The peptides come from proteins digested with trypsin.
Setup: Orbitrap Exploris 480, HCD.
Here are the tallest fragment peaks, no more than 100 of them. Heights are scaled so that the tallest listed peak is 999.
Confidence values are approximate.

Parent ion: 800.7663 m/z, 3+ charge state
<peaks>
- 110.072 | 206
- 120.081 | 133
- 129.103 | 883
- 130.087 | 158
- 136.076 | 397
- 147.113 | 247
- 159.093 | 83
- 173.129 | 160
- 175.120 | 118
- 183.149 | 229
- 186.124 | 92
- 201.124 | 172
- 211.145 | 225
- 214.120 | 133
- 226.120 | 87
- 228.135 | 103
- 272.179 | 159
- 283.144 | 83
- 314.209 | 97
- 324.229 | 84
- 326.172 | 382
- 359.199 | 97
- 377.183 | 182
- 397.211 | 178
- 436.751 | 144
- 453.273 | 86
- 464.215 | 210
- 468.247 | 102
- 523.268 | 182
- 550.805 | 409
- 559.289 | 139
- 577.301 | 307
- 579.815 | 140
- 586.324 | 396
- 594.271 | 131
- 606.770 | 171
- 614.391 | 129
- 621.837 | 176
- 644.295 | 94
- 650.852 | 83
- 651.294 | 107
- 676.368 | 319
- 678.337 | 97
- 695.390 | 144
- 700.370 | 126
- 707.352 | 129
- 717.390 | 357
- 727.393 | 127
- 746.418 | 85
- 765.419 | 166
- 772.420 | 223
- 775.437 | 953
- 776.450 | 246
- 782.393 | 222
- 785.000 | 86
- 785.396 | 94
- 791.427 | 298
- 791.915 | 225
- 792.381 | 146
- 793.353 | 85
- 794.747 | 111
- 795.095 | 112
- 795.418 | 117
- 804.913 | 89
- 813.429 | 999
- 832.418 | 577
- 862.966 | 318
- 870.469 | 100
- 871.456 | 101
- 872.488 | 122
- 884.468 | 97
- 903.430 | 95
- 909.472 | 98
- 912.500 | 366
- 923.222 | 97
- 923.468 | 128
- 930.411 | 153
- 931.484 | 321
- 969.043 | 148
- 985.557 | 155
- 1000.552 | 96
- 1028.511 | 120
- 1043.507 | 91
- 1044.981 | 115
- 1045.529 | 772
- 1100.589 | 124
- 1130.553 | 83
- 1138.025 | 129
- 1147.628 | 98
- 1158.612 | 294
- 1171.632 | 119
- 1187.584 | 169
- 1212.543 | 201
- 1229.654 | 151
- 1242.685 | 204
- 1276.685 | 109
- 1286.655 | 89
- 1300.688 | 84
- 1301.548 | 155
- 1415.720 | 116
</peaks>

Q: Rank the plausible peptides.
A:
* YGDKIVVPIDAALNVDGERVEK: 99%

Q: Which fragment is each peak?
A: 129.10 -> y(1)-H2O, 130.09 -> y(1)-NH3, 136.08 -> immonium Y, 147.11 -> y(1), 183.15 -> PI-CO internal, 186.12 -> NV-CO internal, 211.15 -> PI internal, 214.12 -> NV internal, 228.14 -> LN internal, 326.17 -> PID internal, 359.20 -> y(6)²⁺, 397.21 -> PIDA internal, 436.75 -> b(8)²⁺, 464.22 -> b(4), 468.25 -> PIDAA internal, 523.27 -> y(9)²⁺, 550.81 -> b(10)²⁺, 559.29 -> b(5)-H2O, 577.30 -> b(5), 579.82 -> y(10)²⁺, 586.32 -> b(11)²⁺, 621.84 -> b(12)²⁺, 650.85 -> y(12)²⁺, 676.37 -> b(6), 700.37 -> y(6)-NH3, 717.39 -> y(6), 775.44 -> b(7), 795.10 -> prec-NH3³⁺, 804.91 -> y(15)-NH3²⁺, 813.43 -> y(15)²⁺, 832.42 -> y(7), 862.97 -> y(16)²⁺, 872.49 -> b(8), 912.50 -> y(17)²⁺, 931.48 -> y(8), 969.04 -> y(18)²⁺, 1028.51 -> y(9)-NH3, 1045.53 -> y(9), 1100.59 -> b(10), 1158.61 -> y(10), 1171.63 -> b(11), 1229.65 -> y(11), 1242.69 -> b(12), 1300.69 -> y(12), 1415.72 -> y(13)

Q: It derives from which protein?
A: Phosphoglycerate kinase (pgk, P62423, Methanococcus maripaludis), residues 274 to 295.